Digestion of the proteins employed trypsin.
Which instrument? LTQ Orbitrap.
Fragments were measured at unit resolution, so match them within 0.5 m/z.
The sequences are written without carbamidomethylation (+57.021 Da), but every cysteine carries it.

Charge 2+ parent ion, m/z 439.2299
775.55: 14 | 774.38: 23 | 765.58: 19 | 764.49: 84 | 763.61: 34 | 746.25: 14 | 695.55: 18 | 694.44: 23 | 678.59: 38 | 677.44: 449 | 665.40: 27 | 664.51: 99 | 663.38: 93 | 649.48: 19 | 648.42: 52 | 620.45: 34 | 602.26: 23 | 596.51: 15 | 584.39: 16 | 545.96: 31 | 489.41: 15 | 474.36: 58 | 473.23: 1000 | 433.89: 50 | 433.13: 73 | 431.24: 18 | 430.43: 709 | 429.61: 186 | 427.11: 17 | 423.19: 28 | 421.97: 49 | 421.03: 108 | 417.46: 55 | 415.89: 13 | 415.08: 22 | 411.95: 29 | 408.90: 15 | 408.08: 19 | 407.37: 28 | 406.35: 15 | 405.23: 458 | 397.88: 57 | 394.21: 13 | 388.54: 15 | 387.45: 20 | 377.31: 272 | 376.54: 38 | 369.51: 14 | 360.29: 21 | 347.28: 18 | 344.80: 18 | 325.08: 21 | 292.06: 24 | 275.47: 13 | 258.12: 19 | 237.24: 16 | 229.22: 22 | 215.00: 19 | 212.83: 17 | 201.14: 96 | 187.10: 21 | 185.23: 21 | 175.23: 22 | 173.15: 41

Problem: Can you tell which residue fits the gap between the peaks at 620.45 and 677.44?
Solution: The step is 56.99; glycine (G) has residue mass 57.02 and matches it.

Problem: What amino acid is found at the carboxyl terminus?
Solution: Residue: arginine (R).

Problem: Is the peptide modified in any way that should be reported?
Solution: None.

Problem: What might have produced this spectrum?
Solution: LSGFPSNR
Probability: 99%

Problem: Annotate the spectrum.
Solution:
173.15  a2
175.23  y1
201.14  b2
377.31  a4
405.23  b4
406.35  b4+i
430.43  precursor-H2O(2+)
473.23  y4
620.45  y5
677.44  y6
678.59  y6+i
764.49  y7
765.58  y7+i